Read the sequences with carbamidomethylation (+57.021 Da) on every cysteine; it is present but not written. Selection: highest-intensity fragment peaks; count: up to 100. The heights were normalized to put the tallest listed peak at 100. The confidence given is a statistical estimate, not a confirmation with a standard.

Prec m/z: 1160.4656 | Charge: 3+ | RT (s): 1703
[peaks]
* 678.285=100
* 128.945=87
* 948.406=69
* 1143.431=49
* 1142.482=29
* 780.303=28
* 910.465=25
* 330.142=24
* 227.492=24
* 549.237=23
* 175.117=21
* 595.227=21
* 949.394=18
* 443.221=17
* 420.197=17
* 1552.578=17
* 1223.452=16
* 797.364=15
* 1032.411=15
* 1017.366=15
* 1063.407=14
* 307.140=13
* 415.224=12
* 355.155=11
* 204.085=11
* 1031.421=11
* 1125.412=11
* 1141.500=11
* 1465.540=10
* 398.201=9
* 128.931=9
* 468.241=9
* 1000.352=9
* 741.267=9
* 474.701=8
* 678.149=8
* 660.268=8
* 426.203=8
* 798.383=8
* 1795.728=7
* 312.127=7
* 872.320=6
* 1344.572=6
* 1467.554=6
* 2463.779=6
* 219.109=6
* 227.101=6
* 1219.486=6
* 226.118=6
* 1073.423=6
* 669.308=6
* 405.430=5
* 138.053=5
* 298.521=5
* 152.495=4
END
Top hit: SGGQLPEQIGCGCDPQGSVSNQCDPAGQCQCK
Certainty: 0.90
Modified residues: only the fixed ones
Explained intensity: 37%
Protein's organism: Bos taurus
Stretches of unproven order: S1-Q4, P6-E7, G10-C13, D14-Q16, G17-V19, N21-Q22, P25-A26, G27-Q28, C29-Q30, C31-K32
Marked peaks:
- 948.41: y8
- 780.30: y6
- 910.47: b9
- 330.14: b4
- 595.23: y4
- 443.22: b5
- 1552.58: y13
- 1223.45: y10
- 797.36: b8
- 1063.41: y9
- 307.14: y2
- 415.22: a5
- 1465.54: y12
- 468.24: int. QLPE
- 474.70: y8^2
- 426.20: b5-17
- 1795.73: y16
- 312.13: b4-18
- 1344.57: b13
- 226.12: int. PAG
- 669.31: b7

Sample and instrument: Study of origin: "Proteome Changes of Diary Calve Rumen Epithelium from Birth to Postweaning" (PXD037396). Organism: Bos taurus. The sample: strain: Holstein; material: rumen epithelium. Proteins were subjected to digestion with trypsin. MS2 spectra: HCD, acquired on Q Exactive HF.